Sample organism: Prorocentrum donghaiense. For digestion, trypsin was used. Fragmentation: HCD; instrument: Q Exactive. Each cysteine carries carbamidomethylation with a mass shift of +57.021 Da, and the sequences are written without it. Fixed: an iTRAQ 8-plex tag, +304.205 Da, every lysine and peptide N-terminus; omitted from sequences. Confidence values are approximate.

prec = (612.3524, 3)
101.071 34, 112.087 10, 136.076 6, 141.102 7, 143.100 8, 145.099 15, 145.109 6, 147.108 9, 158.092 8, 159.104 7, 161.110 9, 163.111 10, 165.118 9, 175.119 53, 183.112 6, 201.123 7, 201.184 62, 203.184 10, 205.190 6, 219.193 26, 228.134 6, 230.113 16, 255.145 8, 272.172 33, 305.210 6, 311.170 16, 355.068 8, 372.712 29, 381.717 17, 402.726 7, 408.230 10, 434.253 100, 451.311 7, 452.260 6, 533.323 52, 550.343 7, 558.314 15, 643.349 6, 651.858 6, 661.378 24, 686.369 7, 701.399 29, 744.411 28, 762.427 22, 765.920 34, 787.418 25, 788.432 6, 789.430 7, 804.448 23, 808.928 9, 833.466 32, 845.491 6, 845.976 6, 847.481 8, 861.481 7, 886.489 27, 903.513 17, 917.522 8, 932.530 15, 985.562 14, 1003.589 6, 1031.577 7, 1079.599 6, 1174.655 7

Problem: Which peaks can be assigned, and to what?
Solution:
101.07: immonium Q
112.09: immonium R-NH3
158.09: y1-NH3
175.12: y1
183.11: internal-VT-H2O
201.12: internal-VT
228.13: internal-VQ
230.11: internal-QT
255.15: y2-NH3
272.17: y2
305.21: intact tag
402.73: y6(2+)
434.25: b1
452.26: y7(2+)
533.32: b2
558.31: y4-NH3
643.35: y11-NH3(2+)
651.86: y11(2+)
661.38: b3
686.37: y5-NH3
701.40: y12(2+)
744.41: b4-H2O
762.43: b4
787.42: y6-NH3
804.45: y6
833.47: b5
886.49: y7-NH3
903.51: y7
932.53: b6
985.56: y8-NH3
1174.66: y10

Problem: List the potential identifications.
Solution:
1) EVQTAVVTQFRPR (confidence 99%)

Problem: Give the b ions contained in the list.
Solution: b1, b2, b3, b4, b5 and b6.